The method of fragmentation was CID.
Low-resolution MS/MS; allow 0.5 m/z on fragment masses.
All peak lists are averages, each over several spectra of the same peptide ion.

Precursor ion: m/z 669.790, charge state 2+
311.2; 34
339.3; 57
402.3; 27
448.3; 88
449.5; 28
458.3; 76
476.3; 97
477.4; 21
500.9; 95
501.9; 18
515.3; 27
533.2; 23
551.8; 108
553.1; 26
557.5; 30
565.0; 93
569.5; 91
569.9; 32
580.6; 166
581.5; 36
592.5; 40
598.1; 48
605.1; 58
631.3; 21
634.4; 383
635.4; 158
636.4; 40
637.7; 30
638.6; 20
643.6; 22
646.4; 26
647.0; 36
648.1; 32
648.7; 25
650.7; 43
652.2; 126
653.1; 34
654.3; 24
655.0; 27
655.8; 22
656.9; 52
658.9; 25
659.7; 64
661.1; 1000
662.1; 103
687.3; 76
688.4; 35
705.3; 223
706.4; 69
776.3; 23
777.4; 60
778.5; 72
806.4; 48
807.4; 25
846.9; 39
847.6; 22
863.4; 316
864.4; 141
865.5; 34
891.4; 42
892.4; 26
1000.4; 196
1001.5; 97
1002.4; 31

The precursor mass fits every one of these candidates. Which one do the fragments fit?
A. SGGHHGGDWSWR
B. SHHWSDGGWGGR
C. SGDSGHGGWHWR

A, sequence SGGHHGGDWSWR. Matched b and y ion counts: 13 for A, 4 for B and 2 for C.

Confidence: 0.99
Peaks accounted for: 311.2 [a_4], 339.3 [b_4], 448.3 [y_3], 458.3 [b_5-H2O], 476.3 [b_5], 477.4 [b_5 iso1], 500.9 [y_8 2+], 515.3 [b_6-H2O], 533.2 [b_6], 569.5 [y_9 2+], 634.4 [y_4], 635.4 [y_4 iso1], 661.1 [p-H2O 2+], 687.3 [b_8-H2O], 688.4 [b_8-H2O iso1], 705.3 [b_8], 706.4 [b_8 iso1], 806.4 [y_6], 807.4 [y_6 iso1], 863.4 [y_7], 864.4 [y_7 iso1], 891.4 [b_9], 892.4 [b_9 iso1], 1000.4 [y_8], 1001.5 [y_8 iso1]